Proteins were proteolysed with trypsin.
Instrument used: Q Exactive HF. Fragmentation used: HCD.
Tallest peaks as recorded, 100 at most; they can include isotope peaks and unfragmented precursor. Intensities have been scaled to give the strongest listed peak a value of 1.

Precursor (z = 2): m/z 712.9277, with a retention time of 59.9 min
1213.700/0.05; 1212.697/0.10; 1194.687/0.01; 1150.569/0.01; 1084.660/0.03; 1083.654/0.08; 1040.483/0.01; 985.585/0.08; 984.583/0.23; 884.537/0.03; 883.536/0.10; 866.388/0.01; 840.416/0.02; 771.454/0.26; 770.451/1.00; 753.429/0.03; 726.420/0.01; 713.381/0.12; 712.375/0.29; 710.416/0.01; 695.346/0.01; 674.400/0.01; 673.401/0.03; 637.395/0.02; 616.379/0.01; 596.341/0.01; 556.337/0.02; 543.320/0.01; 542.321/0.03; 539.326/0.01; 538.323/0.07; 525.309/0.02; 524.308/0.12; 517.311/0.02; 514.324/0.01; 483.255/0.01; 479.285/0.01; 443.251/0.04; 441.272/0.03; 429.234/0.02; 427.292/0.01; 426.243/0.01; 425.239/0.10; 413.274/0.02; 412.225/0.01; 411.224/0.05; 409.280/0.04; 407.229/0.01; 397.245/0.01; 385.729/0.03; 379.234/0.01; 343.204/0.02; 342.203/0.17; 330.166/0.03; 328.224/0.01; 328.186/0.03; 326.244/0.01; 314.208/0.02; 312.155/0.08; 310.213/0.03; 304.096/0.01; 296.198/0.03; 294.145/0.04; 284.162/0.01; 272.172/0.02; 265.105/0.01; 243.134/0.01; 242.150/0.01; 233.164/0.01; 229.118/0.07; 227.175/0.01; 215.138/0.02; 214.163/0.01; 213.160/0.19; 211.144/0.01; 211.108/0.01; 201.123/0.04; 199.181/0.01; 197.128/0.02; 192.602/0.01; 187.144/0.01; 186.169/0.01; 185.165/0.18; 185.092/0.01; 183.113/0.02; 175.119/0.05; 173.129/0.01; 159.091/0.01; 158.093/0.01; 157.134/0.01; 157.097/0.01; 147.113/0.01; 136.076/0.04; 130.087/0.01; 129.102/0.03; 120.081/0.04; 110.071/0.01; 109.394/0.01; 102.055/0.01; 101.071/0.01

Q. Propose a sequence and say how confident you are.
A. IVEVTIPGVTQLR (prob. 0.99)

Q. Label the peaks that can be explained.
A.
101.071: immonium Q
102.055: immonium E
129.102: int GV-CO
157.097: int GV
158.093: y1-NH3
173.129: int VT-CO
175.119: y1
183.113: int VT-H2O
185.165: a2
186.169: a2 isotope
187.144: int TI-CO
197.128: int TI-H2O
201.123: int VT
211.108: int VE-H2O
211.144: int IP
213.160: b2
214.163: b2 isotope
215.138: int TI
229.118: int VE
242.150: int QL
312.155: int EVT-H2O
314.208: a3
328.186: int VEV
330.166: int EVT
342.203: b3
343.204: b3 isotope
385.729: y7 2+
413.274: a4
429.234: int VEVT
441.272: b4
443.251: int EVTI
483.255: int PGVTQ
514.324: a5
517.311: y4
524.308: b5-H2O
525.309: b5-H2O isotope
542.321: b5
543.320: b5 isotope
596.341: int PGVTQL
616.379: y5
637.395: b6-H2O
673.401: y6
674.400: y6 isotope
753.429: y7-NH3
770.451: y7
771.454: y7 isotope
883.536: y8
884.537: y8 isotope
984.583: y9
985.585: y9 isotope
1083.654: y10
1084.660: y10 isotope
1194.687: y11-H2O
1212.697: y11
1213.700: y11 isotope

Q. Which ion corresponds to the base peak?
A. The peak at m/z 770.451 belongs to y7, i.e. the last 7 residues (PGVTQLR), charge 1+.

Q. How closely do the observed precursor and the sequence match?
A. The deviation from the calculated m/z of 712.9272 is +0.7 ppm.

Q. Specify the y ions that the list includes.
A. y1, y4, y5, y6, y7, y8, y9, y10 and y11.